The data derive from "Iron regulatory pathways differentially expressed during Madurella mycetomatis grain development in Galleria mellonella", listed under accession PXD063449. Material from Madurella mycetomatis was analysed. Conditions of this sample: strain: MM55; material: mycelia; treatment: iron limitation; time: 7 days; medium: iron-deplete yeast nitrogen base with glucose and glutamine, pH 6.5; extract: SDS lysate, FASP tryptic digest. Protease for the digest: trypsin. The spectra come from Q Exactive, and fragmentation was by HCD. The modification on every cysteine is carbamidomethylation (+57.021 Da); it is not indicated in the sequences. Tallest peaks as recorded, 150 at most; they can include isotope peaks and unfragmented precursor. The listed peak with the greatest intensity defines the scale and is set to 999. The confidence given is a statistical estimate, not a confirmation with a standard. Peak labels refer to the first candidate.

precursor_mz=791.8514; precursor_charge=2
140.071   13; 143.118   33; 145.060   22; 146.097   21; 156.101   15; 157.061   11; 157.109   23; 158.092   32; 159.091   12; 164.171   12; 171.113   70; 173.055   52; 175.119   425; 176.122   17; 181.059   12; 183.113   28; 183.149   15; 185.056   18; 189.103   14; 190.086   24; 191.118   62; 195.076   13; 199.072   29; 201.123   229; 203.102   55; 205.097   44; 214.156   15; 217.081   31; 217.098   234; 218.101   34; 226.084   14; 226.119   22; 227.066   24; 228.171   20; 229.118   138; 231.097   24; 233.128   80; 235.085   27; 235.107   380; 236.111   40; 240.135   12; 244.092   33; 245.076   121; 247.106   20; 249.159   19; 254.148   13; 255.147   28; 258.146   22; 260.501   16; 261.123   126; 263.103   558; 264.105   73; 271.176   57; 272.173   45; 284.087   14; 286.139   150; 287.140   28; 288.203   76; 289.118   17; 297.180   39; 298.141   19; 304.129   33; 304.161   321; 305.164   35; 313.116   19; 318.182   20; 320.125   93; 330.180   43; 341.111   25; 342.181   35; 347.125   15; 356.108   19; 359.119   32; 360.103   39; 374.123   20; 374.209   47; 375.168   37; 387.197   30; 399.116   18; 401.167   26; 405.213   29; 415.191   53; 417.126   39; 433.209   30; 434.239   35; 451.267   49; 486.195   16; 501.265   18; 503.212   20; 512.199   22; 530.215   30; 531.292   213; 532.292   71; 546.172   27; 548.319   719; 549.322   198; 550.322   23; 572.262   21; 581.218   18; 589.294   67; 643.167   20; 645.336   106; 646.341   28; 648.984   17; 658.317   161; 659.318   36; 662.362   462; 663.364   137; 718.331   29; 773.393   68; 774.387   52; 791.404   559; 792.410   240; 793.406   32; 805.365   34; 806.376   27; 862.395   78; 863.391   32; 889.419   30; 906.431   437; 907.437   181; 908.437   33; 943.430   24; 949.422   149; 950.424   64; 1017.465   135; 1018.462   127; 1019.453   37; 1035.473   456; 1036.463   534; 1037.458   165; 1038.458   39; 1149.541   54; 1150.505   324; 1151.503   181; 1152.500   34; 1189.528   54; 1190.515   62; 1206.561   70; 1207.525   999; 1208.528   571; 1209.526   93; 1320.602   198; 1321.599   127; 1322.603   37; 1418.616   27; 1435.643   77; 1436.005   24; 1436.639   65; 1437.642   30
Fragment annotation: internal LG-28 at 143.118 | internal GD-28 at 145.060 | y(1)-18 at 157.109 | y(1)-17 at 158.092 | internal LG at 171.113 | internal GD at 173.055 | y(1) at 175.119 | y(1)+i at 176.122 | internal DL-28 at 201.123 | internal DE-28 at 217.081 | internal EN-18 at 226.084 | internal DE-18 at 227.066 | internal DL at 229.118 | internal PY-28 at 233.128 | a(2) at 235.107 | a(2)+i at 236.111 | internal EN at 244.092 | internal DE at 245.076 | internal PY at 261.123 | b(2) at 263.103 | b(2)+i at 264.105 | y(2)-17 at 271.176 | internal DLG at 286.139 | internal DLG+i at 287.140 | y(2) at 288.203 | internal DEN-18 at 341.111 | internal EDE-18 at 356.108 | internal DEN at 359.119 | internal DED at 360.103 | internal EDE at 374.123 | internal PYI at 374.209 | internal NPY at 375.168 | y(6)-18^2 at 387.197 | internal DLGD at 401.167 | a(4) at 405.213 | internal GDED at 417.126 | b(4) at 433.209 | y(3)-17 at 434.239 | y(3) at 451.267 | y(4)-17 at 531.292 | y(4)-17+i at 532.292 | y(4) at 548.319 | y(4)+i at 549.322 | y(4)+2i at 550.322 | y(5)-17 at 645.336 | y(5)-17+i at 646.341 | y(5) at 662.362 | y(5)+i at 663.364 | y(6)-18 at 773.393 | y(7) at 906.431 | y(7)+i at 907.437 | y(7)+2i at 908.437 | y(8)-18 at 1017.465 | y(8)-18+i at 1018.462 | y(8) at 1035.473 | y(9) at 1150.505 | y(9)+i at 1151.503 | y(9)+2i at 1152.500 | y(10) at 1207.525 | y(10)+i at 1208.528 | y(10)+2i at 1209.526 | y(11) at 1320.602 | y(11)+i at 1321.599 | y(11)+2i at 1322.603 | y(12)-17 at 1418.616 | y(12) at 1435.643 | y(12)+i at 1436.639 | y(12)+2i at 1437.642
Plausible peptides: {"FDLGDEDENPYIR": "99%"}
Modified residues: none; Formula: C69H99N17O26; Monoisotopic mass: 1581.6947 Da; Error: -4.1 ppm; Cleavages seen: 11 of 12; Measured neutral mass: 1581.688 Da; Residues whose order the peaks leave open: D7-E8